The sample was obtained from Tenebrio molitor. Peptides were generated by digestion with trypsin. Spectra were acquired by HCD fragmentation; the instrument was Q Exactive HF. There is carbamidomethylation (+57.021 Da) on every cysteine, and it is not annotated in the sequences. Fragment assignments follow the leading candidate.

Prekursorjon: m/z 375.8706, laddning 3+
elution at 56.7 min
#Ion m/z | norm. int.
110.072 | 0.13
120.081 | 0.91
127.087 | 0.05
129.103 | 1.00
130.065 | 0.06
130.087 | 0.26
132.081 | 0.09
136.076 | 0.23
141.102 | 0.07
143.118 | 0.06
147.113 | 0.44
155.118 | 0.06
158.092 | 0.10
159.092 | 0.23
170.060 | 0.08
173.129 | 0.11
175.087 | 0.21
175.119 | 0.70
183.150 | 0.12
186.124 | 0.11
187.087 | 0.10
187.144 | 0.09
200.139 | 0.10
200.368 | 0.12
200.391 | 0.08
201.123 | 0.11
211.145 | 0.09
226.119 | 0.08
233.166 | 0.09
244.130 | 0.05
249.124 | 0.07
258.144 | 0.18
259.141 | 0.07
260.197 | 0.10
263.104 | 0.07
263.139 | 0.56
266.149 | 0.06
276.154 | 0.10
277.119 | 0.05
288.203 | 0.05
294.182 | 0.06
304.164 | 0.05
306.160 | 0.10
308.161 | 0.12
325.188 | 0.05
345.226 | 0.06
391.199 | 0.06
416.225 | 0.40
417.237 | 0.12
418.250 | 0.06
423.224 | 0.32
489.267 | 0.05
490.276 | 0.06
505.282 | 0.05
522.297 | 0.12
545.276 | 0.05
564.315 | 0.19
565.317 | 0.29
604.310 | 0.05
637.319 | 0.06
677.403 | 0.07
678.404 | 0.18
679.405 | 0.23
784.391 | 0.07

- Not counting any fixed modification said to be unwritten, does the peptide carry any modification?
  Modifications to report: none.

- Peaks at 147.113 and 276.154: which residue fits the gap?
  The observed gap, 129.041, agrees with the residue mass of glutamate (E), 129.043.

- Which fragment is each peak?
  y(1) (147.11); y(2) (276.15); y(3) (423.22); y(4) (522.30); y(5) (637.32); y(6) (784.39); b(5) (604.31); y(1)-H2O (129.10); y(1)-NH3 (130.09); y(2)-H2O (258.14); b(3)-NH3 (325.19); a(2) (186.12); int(KFD) (391.20); imm. F (120.08)

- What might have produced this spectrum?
  NVKFDVFEK
How sure: secure